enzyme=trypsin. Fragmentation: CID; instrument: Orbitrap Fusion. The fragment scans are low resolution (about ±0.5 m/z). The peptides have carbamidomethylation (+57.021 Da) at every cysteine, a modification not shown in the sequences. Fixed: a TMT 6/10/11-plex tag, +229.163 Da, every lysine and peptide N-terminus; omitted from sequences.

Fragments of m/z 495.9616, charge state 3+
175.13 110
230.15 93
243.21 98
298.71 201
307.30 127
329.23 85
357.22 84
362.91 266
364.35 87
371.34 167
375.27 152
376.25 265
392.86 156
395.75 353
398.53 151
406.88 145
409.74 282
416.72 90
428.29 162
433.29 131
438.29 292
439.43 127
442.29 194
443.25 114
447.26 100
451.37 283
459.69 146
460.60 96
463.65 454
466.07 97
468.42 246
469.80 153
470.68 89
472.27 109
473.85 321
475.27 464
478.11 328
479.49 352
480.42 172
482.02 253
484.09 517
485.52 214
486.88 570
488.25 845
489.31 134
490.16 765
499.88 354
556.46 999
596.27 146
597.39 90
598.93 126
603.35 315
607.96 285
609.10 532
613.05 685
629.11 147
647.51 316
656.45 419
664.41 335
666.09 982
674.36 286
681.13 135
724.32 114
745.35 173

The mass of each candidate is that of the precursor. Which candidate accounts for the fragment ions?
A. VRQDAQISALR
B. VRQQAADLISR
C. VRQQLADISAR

Pick B, VRQQAADLISR. b and y ions matched in the spectrum: 8 for A, 17 for B and 10 for C.

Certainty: high
Ion assignments: 175.13 is y1; 243.21 is b2^2+; 307.30 is b3^2+; 329.23 is b1; 357.22 is y3-18; 371.34 is b4^2+; 375.27 is y3; 406.88 is b5^2+; 442.29 is b6^2+; 488.25 is y4; 489.31 is y4 isotope; 490.16 is precursor-18^3+; 499.88 is b7^2+; 556.46 is b8^2+; 603.35 is y5; 613.05 is b9^2+; 656.45 is b10^2+; 674.36 is y6; 745.35 is y7